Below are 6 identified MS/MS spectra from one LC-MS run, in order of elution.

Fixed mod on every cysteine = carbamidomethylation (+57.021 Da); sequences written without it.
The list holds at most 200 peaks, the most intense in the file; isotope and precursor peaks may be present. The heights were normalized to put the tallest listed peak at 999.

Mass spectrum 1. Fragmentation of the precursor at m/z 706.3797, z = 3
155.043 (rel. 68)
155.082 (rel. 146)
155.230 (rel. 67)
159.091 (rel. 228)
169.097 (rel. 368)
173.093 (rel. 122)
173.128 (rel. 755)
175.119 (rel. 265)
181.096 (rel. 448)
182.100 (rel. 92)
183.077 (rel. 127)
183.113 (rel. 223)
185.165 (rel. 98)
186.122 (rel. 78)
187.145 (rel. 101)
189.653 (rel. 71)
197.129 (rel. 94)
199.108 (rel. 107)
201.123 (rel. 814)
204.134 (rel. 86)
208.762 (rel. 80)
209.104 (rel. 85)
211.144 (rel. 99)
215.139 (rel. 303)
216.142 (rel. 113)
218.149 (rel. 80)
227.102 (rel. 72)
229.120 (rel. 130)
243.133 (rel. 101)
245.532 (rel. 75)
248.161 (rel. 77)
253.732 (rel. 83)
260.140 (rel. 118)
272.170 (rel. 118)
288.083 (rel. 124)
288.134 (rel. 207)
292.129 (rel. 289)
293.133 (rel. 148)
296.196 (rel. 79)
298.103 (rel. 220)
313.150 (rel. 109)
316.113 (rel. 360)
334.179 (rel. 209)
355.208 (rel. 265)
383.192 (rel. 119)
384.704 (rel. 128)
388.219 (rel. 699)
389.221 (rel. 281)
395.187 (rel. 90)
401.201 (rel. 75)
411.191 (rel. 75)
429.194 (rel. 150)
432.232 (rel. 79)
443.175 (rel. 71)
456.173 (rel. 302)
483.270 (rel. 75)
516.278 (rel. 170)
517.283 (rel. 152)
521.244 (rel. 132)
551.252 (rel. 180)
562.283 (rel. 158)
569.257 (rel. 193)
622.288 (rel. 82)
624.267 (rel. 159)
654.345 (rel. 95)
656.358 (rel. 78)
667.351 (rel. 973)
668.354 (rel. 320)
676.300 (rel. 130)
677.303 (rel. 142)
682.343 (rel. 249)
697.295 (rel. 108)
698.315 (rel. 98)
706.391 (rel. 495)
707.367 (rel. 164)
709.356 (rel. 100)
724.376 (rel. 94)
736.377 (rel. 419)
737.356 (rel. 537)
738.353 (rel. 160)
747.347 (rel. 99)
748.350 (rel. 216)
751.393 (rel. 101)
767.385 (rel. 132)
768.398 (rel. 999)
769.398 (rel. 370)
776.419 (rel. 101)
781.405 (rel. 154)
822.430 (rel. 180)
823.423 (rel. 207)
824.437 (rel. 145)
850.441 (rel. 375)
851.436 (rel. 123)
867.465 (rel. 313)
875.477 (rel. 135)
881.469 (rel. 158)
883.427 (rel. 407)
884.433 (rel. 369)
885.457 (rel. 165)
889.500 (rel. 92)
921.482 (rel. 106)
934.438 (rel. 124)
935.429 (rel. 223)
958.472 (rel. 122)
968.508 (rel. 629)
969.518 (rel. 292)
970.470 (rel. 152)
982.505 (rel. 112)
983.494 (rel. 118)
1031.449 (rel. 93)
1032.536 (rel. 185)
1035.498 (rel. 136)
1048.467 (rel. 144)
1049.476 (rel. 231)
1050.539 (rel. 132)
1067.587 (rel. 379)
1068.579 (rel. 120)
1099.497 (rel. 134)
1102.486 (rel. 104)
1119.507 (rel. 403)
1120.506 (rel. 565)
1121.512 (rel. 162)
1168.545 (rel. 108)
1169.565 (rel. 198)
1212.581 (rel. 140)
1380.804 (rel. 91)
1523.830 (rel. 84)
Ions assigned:
| m/z | ion |
|---|---|
| 218.149 | y2 |
| 355.208 | y3 |
| 483.270 | y4 |
| 667.351 | y6 |
| 334.179 | y6++ |
| 768.398 | y7 |
| 384.704 | y7++ |
| 867.465 | y8 |
| 968.508 | y9 |
| 1067.587 | y10 |
| 201.123 | b2 |
| 709.356 | b8 |
| 1050.539 | b11 |
| 850.441 | y8-NH3 |
| 183.113 | b2-H2O |
| 1032.536 | b11-H2O |
| 173.128 | a2 |
| 313.150 | PSQ internal |
| 456.173 | PEGGD internal |
| 521.244 | PSQHA internal |
| 569.257 | PEGGDL internal |
| 668.354 | y6 13C |
| 769.398 | y7 13C |
| 969.518 | y9 13C |
Best hit: VTPAPEGGDLLVTVTPSQHAK, probability 90%
Chemical formula: C93H153N25O31
Theoretical neutral mass: 2116.1164 Da
Explained intensity: 33%
Precursor neutral mass: 2116.117 Da
Further peaks fit a co-eluting peptide: EADLVFGYGAPSGK/2 at m/z 705.85, with y2 204.134, b3 316.113, y4 388.219, b4 429.194, y6 516.278, y9 883.427

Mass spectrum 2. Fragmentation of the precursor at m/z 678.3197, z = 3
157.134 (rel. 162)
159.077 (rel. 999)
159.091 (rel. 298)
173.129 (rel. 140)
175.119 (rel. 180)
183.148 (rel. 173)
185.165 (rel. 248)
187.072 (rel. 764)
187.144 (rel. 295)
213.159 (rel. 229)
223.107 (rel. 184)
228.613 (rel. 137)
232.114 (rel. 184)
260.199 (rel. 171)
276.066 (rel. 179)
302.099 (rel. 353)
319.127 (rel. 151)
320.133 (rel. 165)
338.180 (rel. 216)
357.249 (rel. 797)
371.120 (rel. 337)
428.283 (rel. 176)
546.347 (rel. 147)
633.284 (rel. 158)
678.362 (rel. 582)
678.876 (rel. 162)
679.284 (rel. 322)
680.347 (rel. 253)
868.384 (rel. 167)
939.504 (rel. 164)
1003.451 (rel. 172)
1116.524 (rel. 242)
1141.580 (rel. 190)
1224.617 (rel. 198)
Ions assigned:
| m/z | ion |
|---|---|
| 260.199 | y2 |
| 357.249 | y3 |
| 428.283 | y4 |
| 1141.580 | y10 |
| 680.347 | y12++ |
| 187.072 | b2 |
| 302.099 | b3 |
| 159.077 | a2 |
| 185.165 | VL-CO internal |
| 213.159 | VL internal |
| 276.066 | DC internal |
Best hit: DADCVLAM(ox)YHDQGLAPLK, probability 90%
Chemical formula: C87H137N23O29S2
Theoretical neutral mass: 2031.9394 Da
Explained intensity: 47%
Precursor neutral mass: 2031.937 Da

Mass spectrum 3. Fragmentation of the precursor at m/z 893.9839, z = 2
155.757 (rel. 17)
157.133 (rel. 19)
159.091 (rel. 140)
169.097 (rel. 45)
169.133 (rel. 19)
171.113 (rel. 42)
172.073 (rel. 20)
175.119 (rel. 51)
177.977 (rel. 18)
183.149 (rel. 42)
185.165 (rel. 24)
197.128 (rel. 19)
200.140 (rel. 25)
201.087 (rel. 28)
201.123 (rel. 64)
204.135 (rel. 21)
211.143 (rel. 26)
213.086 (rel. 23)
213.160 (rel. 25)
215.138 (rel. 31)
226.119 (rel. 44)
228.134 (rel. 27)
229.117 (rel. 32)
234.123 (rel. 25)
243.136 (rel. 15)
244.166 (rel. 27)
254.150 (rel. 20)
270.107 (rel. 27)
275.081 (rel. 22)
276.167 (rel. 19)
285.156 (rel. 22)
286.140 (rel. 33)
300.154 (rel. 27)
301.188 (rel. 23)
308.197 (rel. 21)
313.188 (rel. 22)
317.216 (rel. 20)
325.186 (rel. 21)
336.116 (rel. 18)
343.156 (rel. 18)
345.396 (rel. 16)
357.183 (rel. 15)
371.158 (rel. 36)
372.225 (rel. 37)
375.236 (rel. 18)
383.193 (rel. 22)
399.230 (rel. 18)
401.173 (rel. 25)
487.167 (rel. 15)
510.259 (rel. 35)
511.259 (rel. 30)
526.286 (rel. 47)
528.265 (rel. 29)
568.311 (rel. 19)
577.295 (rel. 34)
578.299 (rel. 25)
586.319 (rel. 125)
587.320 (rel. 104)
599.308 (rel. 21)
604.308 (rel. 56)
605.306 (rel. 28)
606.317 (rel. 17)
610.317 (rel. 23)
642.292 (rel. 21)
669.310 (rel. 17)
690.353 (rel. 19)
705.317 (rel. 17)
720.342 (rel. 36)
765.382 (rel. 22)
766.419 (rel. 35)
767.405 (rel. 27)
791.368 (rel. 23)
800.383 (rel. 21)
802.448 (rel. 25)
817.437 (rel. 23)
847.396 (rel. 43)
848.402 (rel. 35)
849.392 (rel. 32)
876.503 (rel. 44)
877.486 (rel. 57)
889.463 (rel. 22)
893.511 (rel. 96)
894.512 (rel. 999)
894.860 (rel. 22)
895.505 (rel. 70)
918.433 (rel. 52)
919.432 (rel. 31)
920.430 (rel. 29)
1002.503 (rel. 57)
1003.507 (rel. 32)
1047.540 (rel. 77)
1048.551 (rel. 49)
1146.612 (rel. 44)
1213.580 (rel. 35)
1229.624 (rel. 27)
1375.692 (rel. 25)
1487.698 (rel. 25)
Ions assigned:
| m/z | ion |
|---|---|
| 244.166 | y2 |
| 301.188 | y3 |
| 372.225 | y4 |
| 802.448 | y8 |
| 889.463 | y9 |
| 1047.540 | y11 |
| 1146.612 | y12 |
| 243.136 | b2 |
| 300.154 | b3 |
| 528.265 | b5 |
| 510.259 | b5-H2O |
| 215.138 | a2 |
| 1048.551 | y11 13C |
Best hit: ELGLDLVSASPYGIAGPK, probability 90%
Chemical formula: C81H131N19O26
Theoretical neutral mass: 1785.9513 Da
Explained intensity: 11%
Precursor neutral mass: 1785.953 Da

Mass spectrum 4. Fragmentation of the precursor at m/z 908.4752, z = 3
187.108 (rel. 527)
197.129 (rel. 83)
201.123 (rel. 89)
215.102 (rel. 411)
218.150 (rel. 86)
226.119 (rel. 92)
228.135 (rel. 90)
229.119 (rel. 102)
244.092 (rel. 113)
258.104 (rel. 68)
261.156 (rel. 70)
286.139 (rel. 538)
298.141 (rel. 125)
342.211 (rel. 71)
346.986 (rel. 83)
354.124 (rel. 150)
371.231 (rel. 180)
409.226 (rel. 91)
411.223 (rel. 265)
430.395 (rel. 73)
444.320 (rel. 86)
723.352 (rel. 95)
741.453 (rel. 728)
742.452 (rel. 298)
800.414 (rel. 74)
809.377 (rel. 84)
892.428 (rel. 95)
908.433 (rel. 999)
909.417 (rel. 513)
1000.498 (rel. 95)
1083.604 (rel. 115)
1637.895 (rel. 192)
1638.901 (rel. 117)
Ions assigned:
| m/z | ion |
|---|---|
| 218.150 | y2 |
| 444.320 | y4 |
| 741.453 | y7 |
| 371.231 | y7++ |
| 1083.604 | y10 |
| 1637.895 | y16 |
| 215.102 | b2 |
| 286.139 | b3 |
| 201.123 | y2-NH3 |
| 187.108 | a2 |
| 197.129 | PV internal |
| 228.135 | QV internal |
| 244.092 | DQ internal |
| 298.141 | PAE internal |
| 411.223 | PAEL internal |
| 742.452 | y7 13C |
| 1638.901 | y16 13C |
Best hit: DVAM(ox)HVAAM(ox)KPVSLSADQVPAELIAK, probability 90%
Chemical formula: C118H199N31O38S2
Theoretical neutral mass: 2722.4034 Da
Explained intensity: 59%
Precursor neutral mass: 2722.404 Da

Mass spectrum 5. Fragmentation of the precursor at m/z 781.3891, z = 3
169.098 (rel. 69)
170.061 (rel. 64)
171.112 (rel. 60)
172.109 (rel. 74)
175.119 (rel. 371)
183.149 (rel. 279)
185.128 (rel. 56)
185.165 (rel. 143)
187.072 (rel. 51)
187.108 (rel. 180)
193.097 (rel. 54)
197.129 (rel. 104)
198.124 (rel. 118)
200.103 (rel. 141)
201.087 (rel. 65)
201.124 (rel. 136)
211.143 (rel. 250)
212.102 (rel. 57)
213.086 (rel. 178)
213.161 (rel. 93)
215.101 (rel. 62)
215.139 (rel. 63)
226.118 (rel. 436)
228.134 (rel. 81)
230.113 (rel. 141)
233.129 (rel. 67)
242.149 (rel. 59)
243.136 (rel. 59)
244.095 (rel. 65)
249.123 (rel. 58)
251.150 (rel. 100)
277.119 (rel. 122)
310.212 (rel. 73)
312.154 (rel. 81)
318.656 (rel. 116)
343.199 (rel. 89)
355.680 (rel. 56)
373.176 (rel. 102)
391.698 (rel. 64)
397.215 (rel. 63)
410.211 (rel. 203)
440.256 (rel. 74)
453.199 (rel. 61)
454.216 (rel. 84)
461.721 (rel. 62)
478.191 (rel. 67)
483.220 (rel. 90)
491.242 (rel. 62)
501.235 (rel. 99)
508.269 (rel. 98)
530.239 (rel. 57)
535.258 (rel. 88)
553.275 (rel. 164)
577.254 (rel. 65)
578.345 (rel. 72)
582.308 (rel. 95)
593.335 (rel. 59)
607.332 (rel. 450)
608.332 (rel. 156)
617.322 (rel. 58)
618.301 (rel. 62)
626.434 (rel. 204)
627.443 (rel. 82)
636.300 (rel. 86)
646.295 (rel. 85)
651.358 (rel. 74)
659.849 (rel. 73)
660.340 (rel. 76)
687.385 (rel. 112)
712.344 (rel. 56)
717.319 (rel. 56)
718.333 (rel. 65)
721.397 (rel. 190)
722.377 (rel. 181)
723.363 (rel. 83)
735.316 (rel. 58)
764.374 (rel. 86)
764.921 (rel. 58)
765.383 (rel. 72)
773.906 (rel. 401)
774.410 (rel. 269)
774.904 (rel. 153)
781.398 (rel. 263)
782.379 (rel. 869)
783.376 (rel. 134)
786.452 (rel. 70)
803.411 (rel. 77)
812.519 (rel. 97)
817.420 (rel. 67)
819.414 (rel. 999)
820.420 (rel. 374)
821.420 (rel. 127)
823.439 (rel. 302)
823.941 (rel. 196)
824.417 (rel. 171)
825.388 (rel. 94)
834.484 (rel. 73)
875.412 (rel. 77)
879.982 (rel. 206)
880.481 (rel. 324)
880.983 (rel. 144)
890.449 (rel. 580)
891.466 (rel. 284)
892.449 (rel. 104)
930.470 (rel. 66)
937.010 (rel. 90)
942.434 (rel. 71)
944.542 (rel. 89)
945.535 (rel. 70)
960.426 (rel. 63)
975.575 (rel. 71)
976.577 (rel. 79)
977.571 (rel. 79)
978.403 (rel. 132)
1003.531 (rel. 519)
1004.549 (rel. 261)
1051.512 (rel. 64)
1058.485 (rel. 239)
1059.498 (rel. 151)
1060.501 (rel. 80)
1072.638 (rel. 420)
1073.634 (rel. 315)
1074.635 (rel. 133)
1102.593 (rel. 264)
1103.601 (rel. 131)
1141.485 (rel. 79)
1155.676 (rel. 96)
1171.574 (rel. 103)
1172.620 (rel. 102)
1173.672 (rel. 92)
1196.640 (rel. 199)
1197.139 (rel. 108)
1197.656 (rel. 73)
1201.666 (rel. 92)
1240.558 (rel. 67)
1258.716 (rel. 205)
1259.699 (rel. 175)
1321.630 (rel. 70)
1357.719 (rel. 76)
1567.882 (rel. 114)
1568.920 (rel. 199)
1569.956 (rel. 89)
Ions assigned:
| m/z | ion |
|---|---|
| 175.119 | y1 |
| 508.269 | y3 |
| 607.332 | y4 |
| 819.414 | y6 |
| 410.211 | y6++ |
| 890.449 | y7 |
| 1003.531 | y8 |
| 1102.593 | y9 |
| 1201.666 | y10 |
| 187.108 | b2 |
| 373.176 | b4 |
| 501.235 | b5 |
| 735.316 | b7 |
| 978.403 | b10 |
| 1141.485 | b11 |
| 1240.558 | b12 |
| 491.242 | y3-NH3 |
| 169.098 | b2-H2O |
| 483.220 | b5-H2O |
| 646.295 | b6-H2O |
| 717.319 | b7-H2O |
| 1321.630 | b13-H2O |
| 1171.574 | prec++ |
| 244.095 | ADG internal |
| 312.154 | PDV internal |
| 478.191 | ADQY internal |
| 608.332 | y4 13C |
| 820.420 | y6 13C |
| 821.420 | y6 13C2 |
| 1103.601 | y9 13C |
Best hit: SVADQYAADGYVVLAPDVFWR, probability 99%
Chemical formula: C109H156N26O32
Theoretical neutral mass: 2341.1379 Da
Explained intensity: 29%
Precursor neutral mass: 2341.145 Da

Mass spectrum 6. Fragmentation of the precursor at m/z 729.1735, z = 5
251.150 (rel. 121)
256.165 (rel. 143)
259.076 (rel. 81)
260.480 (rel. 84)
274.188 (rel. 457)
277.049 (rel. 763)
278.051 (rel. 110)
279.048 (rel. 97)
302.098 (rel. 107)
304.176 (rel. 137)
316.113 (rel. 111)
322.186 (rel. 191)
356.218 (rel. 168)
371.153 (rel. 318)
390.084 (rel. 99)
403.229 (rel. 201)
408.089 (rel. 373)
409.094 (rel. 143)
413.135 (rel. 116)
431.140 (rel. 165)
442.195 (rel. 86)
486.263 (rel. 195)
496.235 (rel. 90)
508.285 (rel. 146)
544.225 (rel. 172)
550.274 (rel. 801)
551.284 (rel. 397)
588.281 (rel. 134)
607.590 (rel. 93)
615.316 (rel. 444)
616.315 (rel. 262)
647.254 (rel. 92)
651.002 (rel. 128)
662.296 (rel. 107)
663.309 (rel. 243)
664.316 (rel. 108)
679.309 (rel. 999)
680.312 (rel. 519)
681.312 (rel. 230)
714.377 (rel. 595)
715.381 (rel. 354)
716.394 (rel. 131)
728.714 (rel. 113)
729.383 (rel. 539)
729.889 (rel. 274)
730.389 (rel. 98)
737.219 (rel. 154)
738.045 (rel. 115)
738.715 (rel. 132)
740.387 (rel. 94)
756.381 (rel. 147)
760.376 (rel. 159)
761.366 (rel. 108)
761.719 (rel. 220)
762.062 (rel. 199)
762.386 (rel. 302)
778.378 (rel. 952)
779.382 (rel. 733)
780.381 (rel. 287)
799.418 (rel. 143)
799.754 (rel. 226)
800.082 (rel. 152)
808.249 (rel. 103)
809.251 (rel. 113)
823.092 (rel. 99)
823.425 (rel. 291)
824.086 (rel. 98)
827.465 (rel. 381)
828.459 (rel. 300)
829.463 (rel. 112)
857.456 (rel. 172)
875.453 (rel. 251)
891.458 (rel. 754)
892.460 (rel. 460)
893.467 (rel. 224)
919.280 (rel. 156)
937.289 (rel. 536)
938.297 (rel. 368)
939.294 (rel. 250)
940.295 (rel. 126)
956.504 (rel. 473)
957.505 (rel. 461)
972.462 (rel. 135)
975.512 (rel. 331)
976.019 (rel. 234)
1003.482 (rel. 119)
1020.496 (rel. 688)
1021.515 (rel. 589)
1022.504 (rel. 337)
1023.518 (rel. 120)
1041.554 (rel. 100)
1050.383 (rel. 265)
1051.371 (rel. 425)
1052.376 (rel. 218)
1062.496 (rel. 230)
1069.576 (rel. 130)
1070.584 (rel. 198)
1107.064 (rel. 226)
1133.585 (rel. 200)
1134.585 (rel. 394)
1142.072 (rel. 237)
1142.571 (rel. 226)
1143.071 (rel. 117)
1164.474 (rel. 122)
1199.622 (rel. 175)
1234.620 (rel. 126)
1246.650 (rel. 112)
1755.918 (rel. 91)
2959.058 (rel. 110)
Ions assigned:
| m/z | ion |
|---|---|
| 508.285 | y4 |
| 760.376 | y6 |
| 551.284 | y9++ |
| 857.456 | y14++ |
| 975.512 | y16++ |
| 738.045 | y18+++ |
| 1142.072 | y19++ |
| 761.719 | y19+++ |
| 799.418 | y20+++ |
| 823.092 | y21+++ |
| 251.150 | b2 |
| 322.186 | b3 |
| 550.274 | b5 |
| 496.235 | b10++ |
| 1062.496 | b11 |
| 1021.515 | b20++ |
| 304.176 | b3-H2O |
| 256.165 | AAL internal |
| 371.153 | PGTD internal |
| 442.195 | PGTDA internal |
| 799.754 | y20+++ 13C |
| 800.082 | y20+++ 13C2 |
| 976.019 | y16++ 13C |
| 1142.571 | y19++ 13C |
| 1143.071 | y19++ 13C2 |
Best hit: HIAPMPGTDAALALAMMHVLIRDDLIDHDYVAR, probability 90%
Chemical formula: C160H257N45O46S3
Theoretical neutral mass: 3640.8316 Da
Explained intensity: 21%
Precursor neutral mass: 3640.831 Da

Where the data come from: The sample derives from Cupriavidus metallidurans CH34. Sample details: medium: Tris-buffered mineral salt medium with sodium gluconate. Cleavage enzyme: trypsin. Instrument: Orbitrap Exploris 480, HCD.